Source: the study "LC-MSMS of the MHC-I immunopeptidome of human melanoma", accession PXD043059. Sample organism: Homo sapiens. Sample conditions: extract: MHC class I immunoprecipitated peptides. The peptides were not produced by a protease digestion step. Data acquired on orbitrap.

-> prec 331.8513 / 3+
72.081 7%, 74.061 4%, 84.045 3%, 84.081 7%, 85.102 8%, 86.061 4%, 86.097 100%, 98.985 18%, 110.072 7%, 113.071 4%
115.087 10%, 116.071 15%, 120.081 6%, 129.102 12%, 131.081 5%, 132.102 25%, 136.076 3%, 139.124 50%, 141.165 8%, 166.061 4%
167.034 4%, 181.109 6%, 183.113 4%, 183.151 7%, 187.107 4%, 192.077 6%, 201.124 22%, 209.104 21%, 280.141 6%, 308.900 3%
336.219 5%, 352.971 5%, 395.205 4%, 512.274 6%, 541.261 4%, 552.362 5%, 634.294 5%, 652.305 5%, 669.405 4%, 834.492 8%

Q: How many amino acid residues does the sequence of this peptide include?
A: 9 residues long.

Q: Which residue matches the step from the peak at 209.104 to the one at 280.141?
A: Gap: 71.037 | Match: alanine (A) | Residue mass: 71.037

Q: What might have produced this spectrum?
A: AHAKEDPLL, secure, 99%

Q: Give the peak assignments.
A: imm E-H2O (84.045), imm K-NH3 (84.081), imm L/I (86.097), imm H (110.072), y1 (132.102), a2 (181.109), b2 (209.104), b3 (280.141), b6-H2O (634.294), b6 (652.305)

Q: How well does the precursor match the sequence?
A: Theoretical m/z 331.8503; mass error +3.0 ppm.